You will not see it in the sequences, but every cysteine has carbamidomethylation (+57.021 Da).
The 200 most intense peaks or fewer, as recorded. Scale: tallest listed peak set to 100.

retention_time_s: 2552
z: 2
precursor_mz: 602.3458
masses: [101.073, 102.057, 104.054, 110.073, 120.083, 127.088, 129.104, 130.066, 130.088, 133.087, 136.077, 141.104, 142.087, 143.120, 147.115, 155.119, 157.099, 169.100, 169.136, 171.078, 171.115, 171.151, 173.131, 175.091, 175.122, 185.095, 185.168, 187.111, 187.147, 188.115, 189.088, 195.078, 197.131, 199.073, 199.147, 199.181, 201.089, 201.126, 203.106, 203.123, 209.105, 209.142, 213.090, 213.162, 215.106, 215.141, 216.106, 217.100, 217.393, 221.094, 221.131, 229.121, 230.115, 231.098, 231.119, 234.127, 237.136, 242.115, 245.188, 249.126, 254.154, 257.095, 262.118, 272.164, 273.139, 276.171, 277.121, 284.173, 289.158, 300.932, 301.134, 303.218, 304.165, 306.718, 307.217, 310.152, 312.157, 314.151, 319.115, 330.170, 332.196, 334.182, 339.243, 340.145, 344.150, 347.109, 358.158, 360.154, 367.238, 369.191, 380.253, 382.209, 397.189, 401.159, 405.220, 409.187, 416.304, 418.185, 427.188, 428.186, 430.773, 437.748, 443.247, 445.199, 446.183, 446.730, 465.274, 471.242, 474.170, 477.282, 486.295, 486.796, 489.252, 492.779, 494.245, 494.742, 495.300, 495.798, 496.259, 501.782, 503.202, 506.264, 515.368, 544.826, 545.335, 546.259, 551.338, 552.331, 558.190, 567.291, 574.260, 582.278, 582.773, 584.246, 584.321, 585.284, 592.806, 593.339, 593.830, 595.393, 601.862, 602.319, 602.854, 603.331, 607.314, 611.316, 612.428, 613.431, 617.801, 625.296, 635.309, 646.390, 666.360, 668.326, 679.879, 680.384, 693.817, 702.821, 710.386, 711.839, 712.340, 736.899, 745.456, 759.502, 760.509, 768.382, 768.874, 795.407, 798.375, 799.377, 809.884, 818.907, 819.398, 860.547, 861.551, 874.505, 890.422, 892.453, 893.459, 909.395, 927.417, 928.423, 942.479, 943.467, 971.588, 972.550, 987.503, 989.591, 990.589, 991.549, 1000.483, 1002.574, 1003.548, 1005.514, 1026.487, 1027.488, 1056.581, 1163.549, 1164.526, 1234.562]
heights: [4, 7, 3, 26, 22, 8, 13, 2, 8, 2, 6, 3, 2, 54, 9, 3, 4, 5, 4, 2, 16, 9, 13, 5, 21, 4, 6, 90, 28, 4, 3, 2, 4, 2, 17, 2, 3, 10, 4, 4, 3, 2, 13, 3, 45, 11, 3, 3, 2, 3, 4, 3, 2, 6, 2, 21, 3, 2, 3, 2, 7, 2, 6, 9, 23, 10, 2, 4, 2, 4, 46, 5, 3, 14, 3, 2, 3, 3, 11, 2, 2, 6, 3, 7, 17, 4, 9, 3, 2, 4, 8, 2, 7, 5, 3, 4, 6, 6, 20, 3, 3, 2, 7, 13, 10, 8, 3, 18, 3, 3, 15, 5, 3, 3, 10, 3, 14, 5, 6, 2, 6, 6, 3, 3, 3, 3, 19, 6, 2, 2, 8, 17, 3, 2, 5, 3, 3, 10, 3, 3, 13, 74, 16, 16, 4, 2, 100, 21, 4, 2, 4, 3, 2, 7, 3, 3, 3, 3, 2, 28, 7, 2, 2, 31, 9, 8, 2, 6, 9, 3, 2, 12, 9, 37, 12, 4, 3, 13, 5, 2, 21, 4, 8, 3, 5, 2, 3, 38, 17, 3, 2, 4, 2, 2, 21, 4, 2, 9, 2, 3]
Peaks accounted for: 102.057 (imm. E), 120.083 (imm. F), 175.122 (y1), 187.111 (a2), 188.115 (a2+i), 215.106 (b2), 303.218 (y2), 306.718 (y5^2), 307.217 (y5^2+i), 330.170 (VET internal), 344.150 (b3), 380.253 (y6^2), 416.304 (y3), 427.188 (b4-H2O), 445.199 (b4), 486.295 (y8-H2O^2), 486.796 (y8-H2O^2+i), 495.300 (y8^2), 495.798 (y8^2+i), 574.260 (b5-H2O), 593.339 (precursor-H2O^2), 593.830 (precursor-NH3^2), 612.428 (y5), 613.431 (y5+i), 759.502 (y6), 760.509 (y6+i), 860.547 (y7), 861.551 (y7+i), 971.588 (y8-H2O), 989.591 (y8), 990.589 (y8+i)
Sequence: DVETFPVIKR
Conf.: 90%
Other possibilities: -
Elemental formula: C55H90N14O16; Theoretical neutral mass: 1202.6659 Da; Error: +9.2 ppm; Matched intensity: 35%; Cleavages seen: 7 of 9; Measured neutral mass: 1202.677 Da; Residues the ladder does not order: D1-V2, P6-V7
Probable second peptide in the scan: GITISTAHVEYETETR/3 at m/z 602.97, with 171.115 (b2), 272.164 (b3), 276.171 (y2), 506.264 (y4), 635.309 (y5), 798.375 (y6), 927.417 (y7), 1026.487 (y8), 1163.549 (y9)

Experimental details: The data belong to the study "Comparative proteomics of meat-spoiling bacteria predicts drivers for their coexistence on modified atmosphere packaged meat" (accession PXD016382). Experimental condition: material: bacterial cells; medium: meat simulation medium; time: exponential growth phase. Proteins were digested with trypsin. How were the spectra acquired? On Q Exactive HF-X, using HCD.